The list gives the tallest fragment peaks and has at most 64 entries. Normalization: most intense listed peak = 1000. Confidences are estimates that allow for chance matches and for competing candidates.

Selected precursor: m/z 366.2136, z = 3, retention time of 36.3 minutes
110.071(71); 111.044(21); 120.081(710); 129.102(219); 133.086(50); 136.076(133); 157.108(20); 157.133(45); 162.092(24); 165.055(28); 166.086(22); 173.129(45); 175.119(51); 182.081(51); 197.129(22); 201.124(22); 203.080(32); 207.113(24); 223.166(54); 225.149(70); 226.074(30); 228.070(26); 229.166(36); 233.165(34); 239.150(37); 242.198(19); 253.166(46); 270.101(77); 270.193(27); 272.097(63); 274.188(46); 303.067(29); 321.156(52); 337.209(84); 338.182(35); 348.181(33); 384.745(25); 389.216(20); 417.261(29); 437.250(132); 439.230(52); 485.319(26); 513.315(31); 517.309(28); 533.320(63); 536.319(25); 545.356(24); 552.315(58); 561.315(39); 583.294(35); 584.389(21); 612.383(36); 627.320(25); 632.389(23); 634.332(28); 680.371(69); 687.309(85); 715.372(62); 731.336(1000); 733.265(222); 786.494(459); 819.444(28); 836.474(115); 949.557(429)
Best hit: FIRGSVVRY, near certain
PTMs: none
Elemental formula: C51H81N15O12
Source protein: U6 snRNA-associated Sm-like protein LSm2 (LSM2, Q9Y333)
Protein positions: 61-69
Protein's organism: Homo sapiens
Measured neutral mass: 1095.619 Da
Residues whose order the peaks leave open: G4-S5
Peak identities:
110.071(71) ?; 111.044(21) ?; 120.081(710) imm(F); 129.102(219) ?; 133.086(50) ?; 136.076(133) imm(Y); 157.108(20) ?; 157.133(45) ?; 162.092(24) ?; 165.055(28) ?; 166.086(22) ?; 173.129(45) ?; 175.119(51) ?; 182.081(51) y1+; 197.129(22) ?; 201.124(22) ?; 203.080(32) ?; 207.113(24) ?; 223.166(54) ?; 225.149(70) ?; 226.074(30) ?; 228.070(26) ?; 229.166(36) ?; 233.165(34) a2+; 239.150(37) ?; 242.198(19) ?; 253.166(46) ?; 270.101(77) ?; 270.193(27) ?; 272.097(63) ?; 274.188(46) ?; 303.067(29) ?; 321.156(52) y2-NH3+; 337.209(84) ?; 338.182(35) y2+; 348.181(33) ?; 384.745(25) ?; 389.216(20) ?; 417.261(29) b3+; 437.250(132) y3+; 439.230(52) ?; 485.319(26) ?; 513.315(31) ?; 517.309(28) ?; 533.320(63) a5+; 536.319(25) y4+; 545.356(24) ?; 552.315(58) ?; 561.315(39) b5+; 583.294(35) ?; 584.389(21) ?; 612.383(36) ?; 627.320(25) ?; 632.389(23) ?; 634.332(28) ?; 680.371(69) y6+; 687.309(85) ?; 715.372(62) ?; 731.336(1000) ?; 733.265(222) ?; 786.494(459) ?; 819.444(28) y7-NH3+; 836.474(115) y7+; 949.557(429) y8+

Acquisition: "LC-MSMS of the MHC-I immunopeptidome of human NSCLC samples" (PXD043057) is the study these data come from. The specimen is from Homo sapiens. Sample details: material: lung tumor tissue; clinical group: non-small cell lung carcinoma; extract: MHC class I immunoprecipitation (W6/32), eluted peptides. The spectra come from peptides that were not subjected to protease digestion. Instrument = orbitrap.